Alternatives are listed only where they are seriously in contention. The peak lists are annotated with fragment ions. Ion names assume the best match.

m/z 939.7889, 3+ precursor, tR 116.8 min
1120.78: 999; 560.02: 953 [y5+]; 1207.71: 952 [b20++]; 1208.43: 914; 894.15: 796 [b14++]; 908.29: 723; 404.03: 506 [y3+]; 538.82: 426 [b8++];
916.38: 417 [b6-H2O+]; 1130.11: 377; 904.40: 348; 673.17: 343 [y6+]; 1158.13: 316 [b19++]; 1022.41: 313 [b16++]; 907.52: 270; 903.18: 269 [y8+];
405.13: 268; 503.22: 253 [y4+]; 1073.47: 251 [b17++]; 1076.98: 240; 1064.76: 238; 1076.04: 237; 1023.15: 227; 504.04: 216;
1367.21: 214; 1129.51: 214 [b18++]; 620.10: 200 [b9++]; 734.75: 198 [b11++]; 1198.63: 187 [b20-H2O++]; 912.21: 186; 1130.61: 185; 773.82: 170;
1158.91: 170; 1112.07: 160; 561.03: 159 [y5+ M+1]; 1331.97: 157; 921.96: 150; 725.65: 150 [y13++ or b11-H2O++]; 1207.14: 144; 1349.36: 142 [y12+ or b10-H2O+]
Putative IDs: {"[TMTpro]-NEGETVAAYQTGNFQETLGVNDR": "90%"}
Elemental formula: C113[13C]7H186N32[15N]2O44 | Calculated mass: 2816.3538 Da | Intensity explained: 52%

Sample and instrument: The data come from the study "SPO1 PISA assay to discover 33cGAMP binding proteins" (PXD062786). Derived from Bacillus phage SPO1. The study asks which proteins in Bacillus phage SPO1-infected cell lysate bind the bacterial immune signal 3′3′-cGAMP, as part of discovering the anti-CBASS protein Acb4. Lysates were incubated with buffer, 3′3′-cGAMP or 3′3′-cGG, heated across a temperature gradient, and the soluble proteins were compared by TMT-multiplexed proteome integral solubility alteration (PISA) proteomics. The sample: material: phage-infected cell lysate; extract: soluble protein after heat treatment (PISA); multiplexed conditions: buffer control, 3′3′-cGAMP 200 µM, 3′3′-cGG 200 µM; heat gradient 48–58 °C. The digest was prepared with trypsin. Fragment spectra were generated by CID and measured on Orbitrap Eclipse. Fragments were measured at unit resolution, so match them within 0.5 m/z.